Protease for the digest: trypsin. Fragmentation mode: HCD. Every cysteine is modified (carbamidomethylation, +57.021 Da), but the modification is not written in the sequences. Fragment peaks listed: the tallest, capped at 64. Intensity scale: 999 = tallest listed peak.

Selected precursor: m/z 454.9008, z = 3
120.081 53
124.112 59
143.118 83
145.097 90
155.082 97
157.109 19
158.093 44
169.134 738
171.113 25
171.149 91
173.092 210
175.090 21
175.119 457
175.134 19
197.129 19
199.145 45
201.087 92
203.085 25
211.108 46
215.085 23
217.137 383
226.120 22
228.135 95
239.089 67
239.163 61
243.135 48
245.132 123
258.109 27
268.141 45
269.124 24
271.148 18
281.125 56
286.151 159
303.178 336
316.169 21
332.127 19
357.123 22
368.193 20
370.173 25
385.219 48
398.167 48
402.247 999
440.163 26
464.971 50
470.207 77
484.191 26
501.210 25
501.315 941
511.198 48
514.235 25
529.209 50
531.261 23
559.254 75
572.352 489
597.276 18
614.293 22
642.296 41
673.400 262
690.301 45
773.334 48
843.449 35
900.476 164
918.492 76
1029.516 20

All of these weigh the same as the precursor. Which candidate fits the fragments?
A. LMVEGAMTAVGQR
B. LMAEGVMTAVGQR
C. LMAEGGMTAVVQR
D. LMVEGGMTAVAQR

Option C.

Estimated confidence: 99%
Peak annotations: 143.118 -> AV-CO internal | 145.097 -> TA-CO internal | 155.082 -> TA-H2O internal | 157.109 -> y1-H2O+ | 158.093 -> y1-NH3+ | 171.113 -> AV internal | 171.149 -> VV-CO internal | 173.092 -> TA internal | 175.090 -> MA-CO internal | 175.119 -> y1+ | 199.145 -> VV internal | 201.087 -> AE internal | 203.085 -> MA internal | 217.137 -> a2+ | 228.135 -> VQ internal | 245.132 -> b2+ | 258.109 -> AEG internal | 286.151 -> y2-NH3+ | 303.178 -> y2+ | 316.169 -> b3+ | 332.127 -> MAE internal | 385.219 -> y3-NH3+ | 402.247 -> y3+ | 501.315 -> y4+ | 531.261 -> a6+ | 559.254 -> b6+ | 572.352 -> y5+ | 673.400 -> y6+ | 690.301 -> b7+ | 773.334 -> b8-H2O+ | 843.449 -> y8-H2O+ | 900.476 -> y9-H2O+ | 918.492 -> y9+ | 1029.516 -> y10-H2O+